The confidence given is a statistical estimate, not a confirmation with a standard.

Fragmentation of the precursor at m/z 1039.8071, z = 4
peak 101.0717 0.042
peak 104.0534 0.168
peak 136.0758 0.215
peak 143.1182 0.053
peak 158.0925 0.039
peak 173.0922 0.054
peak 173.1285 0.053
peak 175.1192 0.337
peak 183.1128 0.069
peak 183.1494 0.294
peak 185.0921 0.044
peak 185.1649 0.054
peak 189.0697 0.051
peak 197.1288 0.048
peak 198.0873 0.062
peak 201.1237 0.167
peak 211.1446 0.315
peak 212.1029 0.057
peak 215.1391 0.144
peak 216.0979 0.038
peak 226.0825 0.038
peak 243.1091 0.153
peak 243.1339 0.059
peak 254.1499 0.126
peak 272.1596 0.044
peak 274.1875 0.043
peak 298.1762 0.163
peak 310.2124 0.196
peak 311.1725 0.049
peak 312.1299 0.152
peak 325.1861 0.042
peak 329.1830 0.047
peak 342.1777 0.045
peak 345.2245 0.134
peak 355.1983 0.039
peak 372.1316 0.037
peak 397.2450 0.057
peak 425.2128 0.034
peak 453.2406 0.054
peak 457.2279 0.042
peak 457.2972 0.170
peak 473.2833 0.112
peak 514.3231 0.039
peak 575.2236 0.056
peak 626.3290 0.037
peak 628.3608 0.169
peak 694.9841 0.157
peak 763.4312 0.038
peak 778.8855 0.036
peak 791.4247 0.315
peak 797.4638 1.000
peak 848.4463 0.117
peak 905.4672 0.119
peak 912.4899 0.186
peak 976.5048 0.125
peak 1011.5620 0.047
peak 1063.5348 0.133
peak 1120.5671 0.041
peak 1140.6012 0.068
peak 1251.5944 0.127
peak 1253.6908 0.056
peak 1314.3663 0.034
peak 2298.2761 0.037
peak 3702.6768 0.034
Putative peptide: no peptide assigned

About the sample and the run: Sample origin: Homo sapiens. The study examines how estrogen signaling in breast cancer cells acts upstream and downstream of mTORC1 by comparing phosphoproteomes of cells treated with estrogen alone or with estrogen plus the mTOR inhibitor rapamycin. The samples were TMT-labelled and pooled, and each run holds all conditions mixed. The sample: strain: MCF-7; material: cells; mixed conditions: estrogen; estrogen plus rapamycin. Instrument: Q Exactive.